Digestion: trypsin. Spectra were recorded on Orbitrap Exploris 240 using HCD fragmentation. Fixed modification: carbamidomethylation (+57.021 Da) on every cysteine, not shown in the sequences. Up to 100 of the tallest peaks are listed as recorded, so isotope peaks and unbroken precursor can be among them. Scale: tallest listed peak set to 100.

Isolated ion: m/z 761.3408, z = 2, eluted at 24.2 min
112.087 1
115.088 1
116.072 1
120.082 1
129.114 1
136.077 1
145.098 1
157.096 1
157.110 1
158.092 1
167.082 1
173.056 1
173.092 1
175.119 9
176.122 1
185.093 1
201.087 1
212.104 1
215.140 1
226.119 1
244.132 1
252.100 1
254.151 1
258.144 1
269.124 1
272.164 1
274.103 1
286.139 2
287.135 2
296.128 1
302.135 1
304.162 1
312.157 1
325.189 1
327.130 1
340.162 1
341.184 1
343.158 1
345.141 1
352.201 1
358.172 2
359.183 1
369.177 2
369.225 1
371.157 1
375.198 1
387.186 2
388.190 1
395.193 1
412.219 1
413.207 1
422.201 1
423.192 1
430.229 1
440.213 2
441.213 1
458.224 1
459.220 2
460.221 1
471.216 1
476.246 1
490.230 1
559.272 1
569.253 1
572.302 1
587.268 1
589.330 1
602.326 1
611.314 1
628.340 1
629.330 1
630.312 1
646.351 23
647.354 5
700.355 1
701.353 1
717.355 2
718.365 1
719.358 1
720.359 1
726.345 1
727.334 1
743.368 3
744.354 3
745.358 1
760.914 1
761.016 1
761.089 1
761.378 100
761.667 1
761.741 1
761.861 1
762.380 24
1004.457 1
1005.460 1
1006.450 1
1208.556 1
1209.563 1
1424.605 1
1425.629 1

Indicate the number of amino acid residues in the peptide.
13 residues long.

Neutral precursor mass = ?
1520.667 Da = 2 × (m/z − 1.00728).

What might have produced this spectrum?
PSEGFPNYCTPPR (almost certain)

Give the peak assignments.
112.087 is imm R-NH3, 120.082 is imm F, 129.114 is imm R, 136.077 is imm Y, 157.096 is a2, 157.110 is y1-H2O, 158.092 is y1-NH3, 167.082 is b2-H2O, 175.119 is y1, 176.122 is y1 iso1, 185.093 is b2, 274.103 is int SEG, 286.139 is a3, 296.128 is b3-H2O, 352.201 is y3-NH3, 369.225 is y3, 371.157 is b4, 630.312 is y5, 1004.457 is y8, 1005.460 is y8 iso1, 1208.556 is y10, 1209.563 is y10 iso1, 1424.605 is y12

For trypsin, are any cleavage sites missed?
There are none.

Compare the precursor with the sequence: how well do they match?
Compared with the calculated m/z (761.3432), the error amounts to -3.1 ppm.

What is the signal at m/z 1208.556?
The signal at m/z 1208.556 is annotated y10: the last 10 residues (GFPNYCTPPR), charge 1+.